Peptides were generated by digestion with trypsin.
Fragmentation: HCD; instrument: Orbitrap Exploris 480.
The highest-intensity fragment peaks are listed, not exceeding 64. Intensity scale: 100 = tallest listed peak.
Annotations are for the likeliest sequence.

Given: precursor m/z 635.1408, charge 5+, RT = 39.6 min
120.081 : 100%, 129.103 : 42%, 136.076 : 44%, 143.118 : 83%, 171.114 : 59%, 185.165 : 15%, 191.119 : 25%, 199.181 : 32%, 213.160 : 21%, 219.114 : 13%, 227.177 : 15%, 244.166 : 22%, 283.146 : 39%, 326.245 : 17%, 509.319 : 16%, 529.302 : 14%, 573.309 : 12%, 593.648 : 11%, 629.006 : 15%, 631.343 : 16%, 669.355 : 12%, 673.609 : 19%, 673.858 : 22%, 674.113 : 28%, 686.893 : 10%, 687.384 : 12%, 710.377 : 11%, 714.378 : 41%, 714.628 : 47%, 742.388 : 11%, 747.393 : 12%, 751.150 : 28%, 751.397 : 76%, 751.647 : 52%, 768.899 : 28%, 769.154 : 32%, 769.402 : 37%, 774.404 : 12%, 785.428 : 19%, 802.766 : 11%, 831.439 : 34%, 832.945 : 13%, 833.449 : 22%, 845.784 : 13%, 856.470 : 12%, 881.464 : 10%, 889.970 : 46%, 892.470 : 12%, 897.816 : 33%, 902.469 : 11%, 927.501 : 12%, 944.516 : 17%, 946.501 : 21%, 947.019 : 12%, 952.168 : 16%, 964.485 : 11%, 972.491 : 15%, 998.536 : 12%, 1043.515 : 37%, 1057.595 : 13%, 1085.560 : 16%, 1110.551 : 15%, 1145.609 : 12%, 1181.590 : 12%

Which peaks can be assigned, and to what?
[(244.166, "y2"), (509.319, "y4"), (785.428, "y6"), (856.470, "y7"), (927.501, "y8"), (998.536, "y9"), (1145.609, "y10"), (573.309, "y10²⁺"), (686.893, "y12²⁺"), (832.945, "y14²⁺"), (889.970, "y15²⁺"), (593.648, "y15³⁺"), (946.501, "y16²⁺"), (631.343, "y16³⁺"), (802.766, "y21³⁺"), (845.784, "y22³⁺"), (897.816, "y24³⁺"), (952.168, "y25³⁺"), (171.114, "b2"), (1110.551, "b10"), (964.485, "b17²⁺"), (129.103, "y1-H2O"), (881.464, "y15-NH3²⁺"), (143.118, "a2"), (191.119, "int AF-CO"), (199.181, "int LI-CO"), (219.114, "int AF"), (227.177, "int LI"), (120.081, "immonium F"), (136.076, "immonium Y"), (833.449, "y14²⁺ 13C")]

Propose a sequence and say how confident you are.
VAFYGVEKDTGLINYEKVFAAAFEHKPK
Confidence: very high, 99%

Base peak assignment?
At m/z 120.081: immonium F, corresponding to the immonium ion of phenylalanine.

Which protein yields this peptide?
Serine hydroxymethyltransferase (glyA, A0A1M6HMU9, Desulfofundulus thermosubterraneus), residues 141 to 168.